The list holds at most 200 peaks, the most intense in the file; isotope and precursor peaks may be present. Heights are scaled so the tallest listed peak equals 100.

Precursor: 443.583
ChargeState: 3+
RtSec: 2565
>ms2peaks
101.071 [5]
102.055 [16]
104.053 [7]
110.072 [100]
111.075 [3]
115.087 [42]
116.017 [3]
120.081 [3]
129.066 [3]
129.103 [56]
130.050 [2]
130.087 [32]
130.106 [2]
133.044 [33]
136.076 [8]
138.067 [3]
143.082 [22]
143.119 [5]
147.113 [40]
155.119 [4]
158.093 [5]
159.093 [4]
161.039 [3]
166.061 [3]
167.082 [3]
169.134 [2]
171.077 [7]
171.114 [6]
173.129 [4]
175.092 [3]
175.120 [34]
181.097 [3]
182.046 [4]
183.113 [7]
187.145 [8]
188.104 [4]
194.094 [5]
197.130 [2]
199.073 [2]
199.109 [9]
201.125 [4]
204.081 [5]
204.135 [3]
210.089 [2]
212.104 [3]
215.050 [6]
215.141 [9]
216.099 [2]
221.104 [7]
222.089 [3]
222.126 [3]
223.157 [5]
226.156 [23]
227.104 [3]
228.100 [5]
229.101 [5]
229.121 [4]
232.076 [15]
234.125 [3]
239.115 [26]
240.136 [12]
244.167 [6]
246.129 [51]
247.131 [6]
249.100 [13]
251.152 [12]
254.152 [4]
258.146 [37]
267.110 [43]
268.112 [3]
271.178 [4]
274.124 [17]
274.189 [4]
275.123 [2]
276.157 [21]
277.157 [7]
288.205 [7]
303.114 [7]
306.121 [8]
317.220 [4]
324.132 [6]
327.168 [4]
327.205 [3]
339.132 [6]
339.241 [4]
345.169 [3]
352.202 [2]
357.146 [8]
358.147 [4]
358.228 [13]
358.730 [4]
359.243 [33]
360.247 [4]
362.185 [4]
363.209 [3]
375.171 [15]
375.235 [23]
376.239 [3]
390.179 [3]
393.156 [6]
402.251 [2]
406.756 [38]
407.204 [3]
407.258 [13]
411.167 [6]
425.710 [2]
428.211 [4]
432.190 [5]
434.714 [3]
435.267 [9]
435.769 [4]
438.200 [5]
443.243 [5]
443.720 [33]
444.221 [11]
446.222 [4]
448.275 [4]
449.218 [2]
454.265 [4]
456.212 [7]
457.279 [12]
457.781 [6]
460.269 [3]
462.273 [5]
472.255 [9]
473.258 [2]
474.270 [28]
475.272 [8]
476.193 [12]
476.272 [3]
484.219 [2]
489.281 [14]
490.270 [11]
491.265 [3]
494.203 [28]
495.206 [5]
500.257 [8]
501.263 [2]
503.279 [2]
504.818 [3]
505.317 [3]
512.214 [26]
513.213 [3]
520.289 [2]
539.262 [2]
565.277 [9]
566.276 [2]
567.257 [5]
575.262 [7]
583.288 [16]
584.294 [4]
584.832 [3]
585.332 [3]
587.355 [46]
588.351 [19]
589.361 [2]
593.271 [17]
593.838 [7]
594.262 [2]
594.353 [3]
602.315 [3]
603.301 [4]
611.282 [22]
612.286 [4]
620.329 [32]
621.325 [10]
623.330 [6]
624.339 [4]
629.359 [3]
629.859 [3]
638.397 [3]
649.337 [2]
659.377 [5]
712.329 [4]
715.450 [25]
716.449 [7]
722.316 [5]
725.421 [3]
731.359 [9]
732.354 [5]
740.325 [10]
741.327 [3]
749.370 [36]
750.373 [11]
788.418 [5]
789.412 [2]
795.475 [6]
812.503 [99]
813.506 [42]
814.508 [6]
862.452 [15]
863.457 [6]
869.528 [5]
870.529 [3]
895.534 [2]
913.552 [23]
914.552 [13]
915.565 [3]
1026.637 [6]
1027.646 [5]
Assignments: 175.120 [y1 +R] | 288.205 [y2 +L] | 359.243 [y3 +A] | 474.270 [y4 +D] | 587.355 [y5 +I] | 715.450 [y6 +K] | 358.228 [y6++] | 812.503 [y7 +P] | 406.756 [y7++] | 913.552 [y8 +T] | 457.279 [y8++] | 1026.637 [y9 +L] | 593.838 [y10++ +C(cam)] | 629.359 [y11++ +A] | 143.082 [b2 +AA] | 303.114 [b3 +C(cam)] | 158.093 [y1-NH3] | 271.178 [y2-NH3] | 795.475 [y7-NH3] | 895.534 [y8-H2O] | 448.275 [y8-H2O++] | 504.818 [y9-H2O++] | 584.832 [y10-H2O++] | 115.087 [a2] | 327.205 [internal-TPK] | 339.241 [internal-PKI] | 375.171 [internal-C(cam)LT] | 454.265 [internal-PKID] | 133.044 [immonium C(cam)] | 358.730 [y6++ 13C] | 360.247 [y3 13C] | 407.258 [y7++ 13C] | 457.781 [y8++ 13C] | 475.272 [y4 13C] | 476.272 [y4 13C2] | 505.317 [y9-H2O++ 13C] | 585.332 [y10-H2O++ 13C] | 629.859 [y11++ 13C] | 716.449 [y6 13C] | 813.506 [y7 13C] | 814.508 [y7 13C2] | 914.552 [y8 13C] | 1027.646 [y9 13C]
Peptide: AAC(cam)LTPKIDALR [99%]
Modifications: carbamidomethylation on C3
Bonds covered: 11 of 11
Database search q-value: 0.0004
Protein: Albumin (ALB, A0A6J2DJK1)
Observed mass: 1327.727 Da
Residues whose order the peaks leave open: none

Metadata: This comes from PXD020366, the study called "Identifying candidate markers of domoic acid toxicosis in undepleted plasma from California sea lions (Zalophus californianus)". The analysed material came from Zalophus californianus. Re-analysis of undepleted plasma from California sea lions with or without chronic domoic acid toxicosis, to find candidate protein markers of the disease. 31 plasma samples (14 with toxicosis, 17 without) were analysed in randomized order by label-free shotgun proteomics, with a pooled sample as technical replicate. Recorded for this sample: material: plasma, undepleted. The peptides result from digestion with trypsin. Instrument | Orbitrap Fusion Lumos.